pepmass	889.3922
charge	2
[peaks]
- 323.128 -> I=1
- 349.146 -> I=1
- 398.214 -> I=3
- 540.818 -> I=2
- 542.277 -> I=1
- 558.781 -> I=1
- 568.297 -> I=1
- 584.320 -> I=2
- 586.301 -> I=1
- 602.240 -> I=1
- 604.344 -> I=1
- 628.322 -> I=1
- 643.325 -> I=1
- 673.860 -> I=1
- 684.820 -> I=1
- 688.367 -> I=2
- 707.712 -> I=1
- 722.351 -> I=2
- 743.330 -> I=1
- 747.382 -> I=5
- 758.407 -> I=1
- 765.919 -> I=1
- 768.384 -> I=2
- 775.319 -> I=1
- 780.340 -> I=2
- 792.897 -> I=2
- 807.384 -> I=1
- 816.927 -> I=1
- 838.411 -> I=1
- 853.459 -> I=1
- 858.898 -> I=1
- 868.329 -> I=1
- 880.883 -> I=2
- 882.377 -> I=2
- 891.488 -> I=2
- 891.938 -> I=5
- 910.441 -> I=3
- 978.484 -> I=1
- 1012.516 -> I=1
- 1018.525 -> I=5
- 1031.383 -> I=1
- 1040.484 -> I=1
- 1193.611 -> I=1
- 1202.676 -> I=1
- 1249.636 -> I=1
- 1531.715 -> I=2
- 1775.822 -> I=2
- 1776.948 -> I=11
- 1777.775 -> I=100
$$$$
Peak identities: 398.214 -> y3; 584.320 -> y5; 684.820 -> y10^2; 747.382 -> y6; 868.329 -> b6; 880.883 -> parent-NH3^2; 910.441 -> y7; 1031.383 -> b7; 1531.715 -> y11; 1777.775 -> parent
Best candidate: DMYDK(hib)EYYSVHNK
Probability: 35%
Alternative assignments: nothing close

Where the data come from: Taxon: Mus musculus. Sample conditions: material: kidney. Proteolysis: trypsin. Instrument = timsTOF Pro. Fragment m/z values are singly charged equivalents where a charge could be assigned, and as recorded otherwise.